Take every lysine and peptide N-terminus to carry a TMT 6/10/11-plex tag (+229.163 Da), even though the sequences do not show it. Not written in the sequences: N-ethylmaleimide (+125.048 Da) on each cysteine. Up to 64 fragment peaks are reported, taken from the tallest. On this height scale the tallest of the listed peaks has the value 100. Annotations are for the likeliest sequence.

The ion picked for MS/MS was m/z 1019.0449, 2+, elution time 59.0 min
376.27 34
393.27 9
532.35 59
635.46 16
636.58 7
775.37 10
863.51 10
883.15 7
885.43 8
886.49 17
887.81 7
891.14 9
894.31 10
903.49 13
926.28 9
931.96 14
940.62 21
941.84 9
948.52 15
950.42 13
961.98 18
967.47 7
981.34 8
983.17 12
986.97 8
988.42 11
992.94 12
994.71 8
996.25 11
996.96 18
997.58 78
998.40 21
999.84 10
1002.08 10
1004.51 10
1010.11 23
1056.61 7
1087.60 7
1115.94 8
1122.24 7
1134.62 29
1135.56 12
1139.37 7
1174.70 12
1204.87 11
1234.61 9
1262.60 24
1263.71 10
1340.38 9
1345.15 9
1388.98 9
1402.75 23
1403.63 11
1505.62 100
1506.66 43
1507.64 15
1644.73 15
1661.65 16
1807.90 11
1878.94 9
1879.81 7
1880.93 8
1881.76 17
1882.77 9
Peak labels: 376.27 = y1 | 393.27 = b1 | 532.35 = y3 | 635.46 = b3 | 636.58 = b3 13C | 775.37 = y5 | 863.51 = b4 | 885.43 = y6-H2O | 886.49 = y6-NH3 | 903.49 = y6 | 950.42 = b5 | 1010.11 = p-H2O++ | 1087.60 = y8 | 1134.62 = b7 | 1135.56 = b7 13C | 1174.70 = y9 | 1234.61 = a8 | 1262.60 = b8 | 1263.71 = b8 13C | 1402.75 = y10 | 1403.63 = y10 13C | 1505.62 = b10 | 1506.66 = b10 13C | 1644.73 = y12 or b12-NH3 | 1661.65 = b12
What it could be:
* YLECSALQQDGVK 99%
Mods: only the fixed ones
Error: +4.8 ppm
Protein's organism: Mus musculus

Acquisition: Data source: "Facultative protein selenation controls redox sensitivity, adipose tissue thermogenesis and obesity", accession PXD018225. The sample was obtained from Mus musculus. The proteins had been digested by trypsin. The spectra come from LTQ Orbitrap Velos, and fragmentation was by CID. Fragments were measured at unit resolution, so match them within 0.5 m/z.